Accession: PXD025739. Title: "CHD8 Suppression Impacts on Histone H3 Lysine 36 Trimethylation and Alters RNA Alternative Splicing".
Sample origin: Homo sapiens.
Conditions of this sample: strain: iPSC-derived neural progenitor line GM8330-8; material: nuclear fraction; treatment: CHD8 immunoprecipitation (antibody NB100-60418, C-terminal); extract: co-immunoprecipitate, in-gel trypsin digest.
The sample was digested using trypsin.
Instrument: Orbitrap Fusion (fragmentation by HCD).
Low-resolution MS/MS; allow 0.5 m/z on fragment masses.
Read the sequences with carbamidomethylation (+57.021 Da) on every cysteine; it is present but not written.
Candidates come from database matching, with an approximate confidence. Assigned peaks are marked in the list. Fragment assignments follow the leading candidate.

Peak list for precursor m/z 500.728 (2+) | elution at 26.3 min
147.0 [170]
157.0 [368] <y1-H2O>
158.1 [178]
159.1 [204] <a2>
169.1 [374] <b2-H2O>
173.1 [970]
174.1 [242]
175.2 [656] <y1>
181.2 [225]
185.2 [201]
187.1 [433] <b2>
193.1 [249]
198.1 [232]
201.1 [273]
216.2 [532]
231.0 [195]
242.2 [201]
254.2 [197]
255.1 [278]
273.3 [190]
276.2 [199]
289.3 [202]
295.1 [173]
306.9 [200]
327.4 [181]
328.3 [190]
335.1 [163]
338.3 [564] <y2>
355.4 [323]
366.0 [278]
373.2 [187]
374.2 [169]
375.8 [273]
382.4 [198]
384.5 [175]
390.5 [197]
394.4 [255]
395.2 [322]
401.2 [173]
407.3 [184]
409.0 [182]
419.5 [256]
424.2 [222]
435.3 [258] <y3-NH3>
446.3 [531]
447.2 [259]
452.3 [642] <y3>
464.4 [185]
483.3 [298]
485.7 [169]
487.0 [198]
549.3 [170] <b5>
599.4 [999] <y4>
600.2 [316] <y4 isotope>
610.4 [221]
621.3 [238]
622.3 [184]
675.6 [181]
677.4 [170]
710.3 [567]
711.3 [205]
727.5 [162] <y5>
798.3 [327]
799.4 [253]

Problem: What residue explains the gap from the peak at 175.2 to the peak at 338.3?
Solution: A gap of 163.1 fits tyrosine (Y), residue mass 163.1.

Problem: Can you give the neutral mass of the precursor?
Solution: Applying (m/z − 1.00728) × 2 yields 999.441 Da.

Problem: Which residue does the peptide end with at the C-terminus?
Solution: Arginine (R).

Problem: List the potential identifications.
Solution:
#1 EGSQFNYR: 99%

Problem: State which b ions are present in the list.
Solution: b2 and b5.

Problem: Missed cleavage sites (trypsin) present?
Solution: No site was missed.

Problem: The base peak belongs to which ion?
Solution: The peak at m/z 599.4 is the ion y4, which here means the last 4 residues (FNYR), charge 1+.

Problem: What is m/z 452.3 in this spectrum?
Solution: What appears at m/z 452.3 is y3, namely the last 3 residues (NYR), charge 1+.